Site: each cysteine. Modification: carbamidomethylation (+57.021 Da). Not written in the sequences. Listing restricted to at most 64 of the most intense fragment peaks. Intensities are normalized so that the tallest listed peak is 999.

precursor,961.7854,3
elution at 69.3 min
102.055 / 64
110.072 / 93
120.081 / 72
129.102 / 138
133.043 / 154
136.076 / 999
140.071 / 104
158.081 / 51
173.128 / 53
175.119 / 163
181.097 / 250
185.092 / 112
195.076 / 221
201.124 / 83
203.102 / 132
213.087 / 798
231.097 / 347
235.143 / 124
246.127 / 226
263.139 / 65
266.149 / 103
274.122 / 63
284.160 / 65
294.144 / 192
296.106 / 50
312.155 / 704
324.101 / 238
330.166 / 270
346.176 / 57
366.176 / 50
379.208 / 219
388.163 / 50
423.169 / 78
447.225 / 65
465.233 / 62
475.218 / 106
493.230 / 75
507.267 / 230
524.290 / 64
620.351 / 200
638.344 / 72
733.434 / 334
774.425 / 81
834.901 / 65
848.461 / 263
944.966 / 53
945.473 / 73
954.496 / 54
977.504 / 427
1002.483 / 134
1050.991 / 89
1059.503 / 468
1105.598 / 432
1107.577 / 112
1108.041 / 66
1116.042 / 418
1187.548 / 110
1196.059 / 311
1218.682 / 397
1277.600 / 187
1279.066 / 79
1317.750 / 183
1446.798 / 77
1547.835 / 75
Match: ETVYCLNDD(-h2o)DETEVLKEDIIQGFR
Posterior probability: 40%
Runners-up: ETVYCLNDDD(-h2o)ETEVLKEDIIQGFR, 40%; another sequence or form, 20%
Same sequence; the site is what is uncertain.
Protein: X-ray repair cross-complementing protein 5 (XRCC5, P13010); Residues: 292-315; Species: Homo sapiens; Precursor neutral mass: 2882.334 Da
What each peak is for the first candidate: Y immonium (136.076), b2-18 (213.087), b3-18 (312.155), y18^2 (1059.503), y9 (1105.598), y8 (977.504), y19^2 (1116.042), y10 (1218.682), b2 (231.097), y6 (733.434), y20^2 (1196.059), b3 (330.166), y7 (848.461), int YC (324.101), y4 (507.267), int CL-28 (246.127), y3 (379.208), y5 (620.351), y21^2 (1277.600), y11 (1317.750), y1 (175.119), C(cam) immonium (133.043), y17^2 (1002.483), a2 (203.102), int VY-28 (235.143), y20-17^2 (1187.548), b4-18 (475.218), y18-17^2 (1050.991), int TV (201.124), y13^2 (774.425), int VYC (423.169), y12 (1446.798), b4 (493.230), y13 (1547.835), y16^2 isotope (945.473), F immonium (120.081), int VY (263.139), a1 (102.055), int CL (274.122), a4 (465.233), int TV-28 (173.128), y16^2 (944.966), int CLN (388.163), int YC-28 (296.106)

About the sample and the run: The sample analysed here came from Homo sapiens. The sample: strain: HEK293T; material: nuclear extract pull-down; extract: mononucleosome pull-down, in-gel digest; bait: H2AK119ub1 mononucleosome and unmodified H2A mononucleosome mixed. Proteins were cut into peptides with trypsin. Fragmentation: HCD; instrument: Q Exactive.